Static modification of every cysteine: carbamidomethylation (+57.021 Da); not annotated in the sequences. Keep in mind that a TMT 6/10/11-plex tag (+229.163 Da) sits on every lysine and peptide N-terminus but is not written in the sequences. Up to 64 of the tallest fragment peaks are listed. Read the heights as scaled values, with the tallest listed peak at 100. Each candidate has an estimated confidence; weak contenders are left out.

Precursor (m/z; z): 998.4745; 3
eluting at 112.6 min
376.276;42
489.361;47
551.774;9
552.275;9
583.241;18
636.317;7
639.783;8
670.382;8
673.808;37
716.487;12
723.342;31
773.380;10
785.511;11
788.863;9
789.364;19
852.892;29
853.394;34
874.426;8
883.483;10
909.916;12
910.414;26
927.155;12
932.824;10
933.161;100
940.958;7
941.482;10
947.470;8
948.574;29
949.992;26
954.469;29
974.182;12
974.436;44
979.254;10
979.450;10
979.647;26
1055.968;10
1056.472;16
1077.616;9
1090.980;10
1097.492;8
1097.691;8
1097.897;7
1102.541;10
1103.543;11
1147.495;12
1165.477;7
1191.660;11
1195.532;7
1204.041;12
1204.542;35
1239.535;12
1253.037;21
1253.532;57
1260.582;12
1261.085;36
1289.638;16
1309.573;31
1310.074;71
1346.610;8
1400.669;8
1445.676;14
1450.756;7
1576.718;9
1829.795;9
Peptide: NYEHTIDEDVMQNEYS(ph)NIIK
Assignment confidence: very high
PTMs: phosphorylation on S16; Formula: C121[13C]8H200N29[15N]2O46PS; Calculated mass: 2992.3931 Da; Mass error: +2.9 ppm; Cleavages seen: 14 of 19; Protein: Uncharacterized protein (PF3D7_1025900, A0A143ZYA5); Organism: Plasmodium falciparum
Ions assigned: y1 +K = 376.276 | y2 +I = 489.361 | y4 +NI = 716.487 | y5 +S(ph) = 883.483 | y8 +NEY = 1289.638 | b3 +NYE = 636.317 | b4 +H = 773.380 | b5 +T = 874.426 | b7 +ID = 1102.541 | b7++ = 551.774 | b9 +ED = 1346.610 | b9++ = 673.808 | b10 +V = 1445.676 | b10++ = 723.342 | b11 +M = 1576.718 | b11++ = 788.863 | b12++ +Q = 852.892 | b13++ +N = 909.916 | b14++ +E = 974.436 | b15++ +Y = 1055.968 | b18++ +S(ph)NI = 1253.037 | b19++ +I = 1309.573 | y5-H3PO4 = 785.511 | y6-H3PO4 = 948.574 | y7-H3PO4 = 1077.616 | y8-H3PO4 = 1191.660 | y9-NH3 = 1400.669 | y10-H3PO4 = 1450.756 | b17-H3PO4++ = 1147.495 | b18-H3PO4++ = 1204.041 | b19-H3PO4++ = 1260.582 | b7++ 13C = 552.275 | b12++ 13C = 853.394 | b15++ 13C = 1056.472 | b7 13C = 1103.543 | b18++ 13C = 1253.532 | b19++ 13C = 1310.074

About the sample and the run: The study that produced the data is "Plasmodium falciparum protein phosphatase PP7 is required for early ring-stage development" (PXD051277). Source organism: Plasmodium falciparum 3D7. Conditions of this sample: strain: 3D7 DiCre PP7-HA:loxP; material: schizonts (saponin-lysed parasite pellet); medium: RPMI 1640 with Albumax II in human erythrocytes; extract: SMOAC phosphopeptide enrichment, basic reversed-phase fractionation; tmt channels: vehicle (DMSO) vs rapamycin-induced PP7 disruption, 5 each; fraction: fraction 4. Digest: trypsin. Instrument: Orbitrap Eclipse, CID.